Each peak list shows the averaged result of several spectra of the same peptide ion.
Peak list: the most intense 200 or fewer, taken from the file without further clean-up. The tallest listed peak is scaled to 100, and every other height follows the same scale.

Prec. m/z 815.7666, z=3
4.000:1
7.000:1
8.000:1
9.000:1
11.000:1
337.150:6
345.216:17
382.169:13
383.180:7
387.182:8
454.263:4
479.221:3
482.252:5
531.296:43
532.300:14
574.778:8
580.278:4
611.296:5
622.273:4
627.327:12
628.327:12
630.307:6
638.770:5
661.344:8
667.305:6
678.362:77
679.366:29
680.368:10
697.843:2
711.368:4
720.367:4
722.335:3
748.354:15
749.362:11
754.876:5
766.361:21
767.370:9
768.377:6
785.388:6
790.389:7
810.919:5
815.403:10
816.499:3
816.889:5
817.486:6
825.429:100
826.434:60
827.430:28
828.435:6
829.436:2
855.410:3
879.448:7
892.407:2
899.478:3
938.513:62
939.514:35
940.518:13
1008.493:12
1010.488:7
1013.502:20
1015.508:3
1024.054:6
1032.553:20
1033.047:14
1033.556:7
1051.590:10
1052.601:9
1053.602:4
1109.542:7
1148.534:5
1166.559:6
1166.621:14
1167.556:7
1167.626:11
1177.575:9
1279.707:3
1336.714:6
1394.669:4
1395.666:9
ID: AFYPTSVLETGLDILFFWVAR, 0.99
PTMs: none
Theoretical neutral mass: 2444.2780 Da
Order not fixed by the main ion series: A1-Y3, V19-R21
Peak annotations: 345.216 y3+; 382.169 b3+; 387.182 int TGLD; 479.221 b4+; 531.296 y4+; 532.300 y4+ 13C; 580.278 b5+; 627.327 int PTSVLE; 661.344 y5-NH3+; 667.305 b6+; 678.362 y5+; 679.366 y5+ 13C; 680.368 y5+ 13C2; 748.354 b7-H2O+; 749.362 b7-H2O+ 13C; 766.361 b7+; 767.370 b7+ 13C; 768.377 b7+ 13C2; 825.429 y6+; 826.434 y6+ 13C; 827.430 y6+ 13C2; 828.435 y6+ 13C3; 879.448 b8+; 938.513 y7+; 939.514 y7+ 13C; 940.518 y7+ 13C2; 1008.493 b9+; 1024.054 y18-NH3++; 1032.553 y18++; 1033.047 y18++ 13C; 1033.556 y18++ 13C2; 1051.590 y8+; 1052.601 y8+ 13C; 1053.602 y8+ 13C2; 1109.542 b10+; 1148.534 b11-H2O+; 1166.559 b11+; 1166.621 y9+; 1167.556 b11+ 13C; 1167.626 y9+ 13C; 1279.707 y10+; 1336.714 y11+; 1394.669 b13+

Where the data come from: Derived from Zea mays. How were the ions fragmented? By CID.